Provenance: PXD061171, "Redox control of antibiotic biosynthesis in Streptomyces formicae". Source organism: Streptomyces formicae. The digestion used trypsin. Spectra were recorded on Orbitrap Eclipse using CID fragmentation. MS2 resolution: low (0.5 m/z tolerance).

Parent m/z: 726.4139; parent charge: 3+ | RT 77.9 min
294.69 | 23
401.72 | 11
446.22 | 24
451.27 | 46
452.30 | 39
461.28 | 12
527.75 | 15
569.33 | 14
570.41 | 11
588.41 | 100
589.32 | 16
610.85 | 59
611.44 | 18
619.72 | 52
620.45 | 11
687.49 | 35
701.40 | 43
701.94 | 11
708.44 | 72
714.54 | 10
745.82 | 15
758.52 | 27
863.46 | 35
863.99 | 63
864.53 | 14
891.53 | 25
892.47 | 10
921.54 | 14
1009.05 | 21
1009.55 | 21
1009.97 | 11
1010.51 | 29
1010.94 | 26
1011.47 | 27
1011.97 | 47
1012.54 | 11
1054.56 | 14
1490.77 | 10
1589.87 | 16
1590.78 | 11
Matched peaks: y1 (451.27), y2 (588.41), y2^2+ (294.69), y3 (687.49), y4 (758.52), y5 (921.54), y5^2+ (461.28), y13^2+ (863.46), b6 (891.53), b7 (1054.56), b7^2+ (527.75), b11 (1490.77), b11^2+ (745.82), b12 (1589.87), b8-H2O^2+ (569.33), b9-H2O^2+ (619.72), b10-H2O^2+ (701.40), y2 13C (589.32), b6 13C (892.47), b12 13C (1590.78)
Shortlist: {"[+304.2071]-FPLTGAYTTYAVHK[+304.2071]": 0.99}
Modified residues: a TMTpro tag on the N-terminus and a TMTpro tag on K14
Elemental formula: C91[13C]14H159N19[15N]4O26
Calculated mass: 2176.2178 Da
Error: +1.0 ppm
Intensity explained: 50%
Cleavages seen: 8 of 13
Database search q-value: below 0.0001
From protein: Alkaline phosphatase (KY5_4199c, A0A291QCJ4)
Location: 86-99
Taxon: Streptomyces formicae
Observed mass: 2176.220 Da
Order not fixed by the main ion series: P2-A6